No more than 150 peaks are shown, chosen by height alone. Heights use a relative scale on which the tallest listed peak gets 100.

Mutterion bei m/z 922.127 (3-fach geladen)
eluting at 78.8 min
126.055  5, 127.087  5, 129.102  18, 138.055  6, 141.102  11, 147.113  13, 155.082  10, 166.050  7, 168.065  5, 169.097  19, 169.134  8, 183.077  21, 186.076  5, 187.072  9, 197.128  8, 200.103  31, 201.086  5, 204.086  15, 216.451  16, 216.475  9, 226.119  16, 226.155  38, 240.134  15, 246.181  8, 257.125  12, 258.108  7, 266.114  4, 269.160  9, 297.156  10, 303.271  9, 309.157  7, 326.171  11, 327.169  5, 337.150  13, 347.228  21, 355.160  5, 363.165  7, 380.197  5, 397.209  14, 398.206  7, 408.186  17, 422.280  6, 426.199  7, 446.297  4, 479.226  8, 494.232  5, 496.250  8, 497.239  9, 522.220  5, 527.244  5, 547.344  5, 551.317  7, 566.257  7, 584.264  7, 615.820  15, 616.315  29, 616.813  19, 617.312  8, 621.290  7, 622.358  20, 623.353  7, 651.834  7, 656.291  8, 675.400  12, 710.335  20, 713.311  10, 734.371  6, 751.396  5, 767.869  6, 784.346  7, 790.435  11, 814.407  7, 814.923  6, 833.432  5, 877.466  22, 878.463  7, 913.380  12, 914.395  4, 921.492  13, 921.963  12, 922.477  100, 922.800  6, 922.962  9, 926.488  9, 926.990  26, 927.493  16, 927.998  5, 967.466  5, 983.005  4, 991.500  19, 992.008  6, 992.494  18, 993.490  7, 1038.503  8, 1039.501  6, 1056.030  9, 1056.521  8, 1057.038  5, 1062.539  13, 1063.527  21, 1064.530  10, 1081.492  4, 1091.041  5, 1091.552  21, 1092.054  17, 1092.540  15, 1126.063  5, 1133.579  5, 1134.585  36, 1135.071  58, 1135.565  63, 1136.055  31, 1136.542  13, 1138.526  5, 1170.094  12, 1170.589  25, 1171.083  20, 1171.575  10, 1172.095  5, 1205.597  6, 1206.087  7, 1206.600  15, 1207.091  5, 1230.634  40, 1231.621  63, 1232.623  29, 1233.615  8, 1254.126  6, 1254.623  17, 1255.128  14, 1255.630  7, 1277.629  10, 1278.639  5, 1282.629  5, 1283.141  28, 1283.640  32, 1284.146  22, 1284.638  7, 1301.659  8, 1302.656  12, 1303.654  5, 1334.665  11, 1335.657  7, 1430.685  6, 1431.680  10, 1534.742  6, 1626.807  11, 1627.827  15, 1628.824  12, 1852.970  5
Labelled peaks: none made
Ranked matches: no reliable match

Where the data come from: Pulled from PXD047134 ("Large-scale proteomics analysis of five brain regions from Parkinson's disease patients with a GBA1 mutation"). The sample material stems from Homo sapiens. Conditions of this sample: material: brain tissue; clinical group: idiopathic Parkinson's disease. The enzyme used for digestion was trypsin. Acquisition: HCD on Q Exactive HF.